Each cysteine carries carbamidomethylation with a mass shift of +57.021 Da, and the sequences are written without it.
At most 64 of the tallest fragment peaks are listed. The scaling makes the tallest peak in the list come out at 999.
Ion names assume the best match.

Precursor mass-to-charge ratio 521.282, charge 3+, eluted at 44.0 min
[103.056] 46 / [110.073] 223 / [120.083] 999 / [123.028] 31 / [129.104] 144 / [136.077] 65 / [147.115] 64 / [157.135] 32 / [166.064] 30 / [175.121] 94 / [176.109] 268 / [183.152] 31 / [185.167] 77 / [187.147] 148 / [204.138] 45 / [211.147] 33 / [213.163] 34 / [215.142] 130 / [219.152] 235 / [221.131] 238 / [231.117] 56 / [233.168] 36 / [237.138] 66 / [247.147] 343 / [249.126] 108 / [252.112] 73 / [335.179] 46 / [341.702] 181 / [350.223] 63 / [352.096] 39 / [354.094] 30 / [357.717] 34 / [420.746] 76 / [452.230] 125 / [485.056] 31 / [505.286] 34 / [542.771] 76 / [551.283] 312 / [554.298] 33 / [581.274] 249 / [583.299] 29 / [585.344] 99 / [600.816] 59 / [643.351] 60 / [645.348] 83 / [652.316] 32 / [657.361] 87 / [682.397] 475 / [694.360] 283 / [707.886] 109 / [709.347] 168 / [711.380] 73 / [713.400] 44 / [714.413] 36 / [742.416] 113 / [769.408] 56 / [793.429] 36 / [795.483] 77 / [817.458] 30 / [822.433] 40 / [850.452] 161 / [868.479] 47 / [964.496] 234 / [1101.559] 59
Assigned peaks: 175.121 = y1 | 452.230 = y3 | 581.274 = y4 | 694.360 = y5 | 793.429 = y6 | 850.452 = y7 | 964.496 = y8 | 1101.559 = y9 | 551.283 = y9++ | 600.816 = y10++ | 657.361 = y11++ | 707.886 = y12++ | 249.126 = b2 | 769.408 = b7 | 868.479 = b8 | 542.771 = y9-NH3++ | 231.117 = b2-H2O | 221.131 = a2 | 185.167 = internal-LV-CO | 187.147 = internal-TL-CO | 213.163 = internal-LV | 215.142 = internal-TL | 237.138 = internal-VH | 252.112 = internal-HN | 350.223 = internal-LVH | 110.073 = Imm-H | 120.083 = Imm-F | 136.077 = Imm-Y
Peptide: FTLVHNGVIENYR (0.99)
Modifications: none | Elemental formula: C71H108N20O20 | Monoisotopic mass: 1560.8049 Da | Intensity explained: 57% | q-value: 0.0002 | Taxon: Carnobacterium maltaromaticum | Neutral mass: 1560.824 Da
Probably co-isolated: SKQEIGVIGMAVM[+15.9949]GK, charge 3, m/z 521.95; its peaks: 147.115 = y1 | 204.138 = y2 | 643.351 = b6 | 709.347 = y7 | 742.416 = b7 | 822.433 = y8

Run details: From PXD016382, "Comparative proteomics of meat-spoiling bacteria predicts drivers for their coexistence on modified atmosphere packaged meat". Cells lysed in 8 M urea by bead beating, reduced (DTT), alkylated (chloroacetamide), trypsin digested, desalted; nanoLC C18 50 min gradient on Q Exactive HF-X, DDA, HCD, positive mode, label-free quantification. Conditions of this sample: material: bacterial cells; medium: meat simulation medium; time: exponential growth phase. Proteins were subjected to digestion with trypsin. Instrument: Q Exactive HF-X (fragmentation by HCD).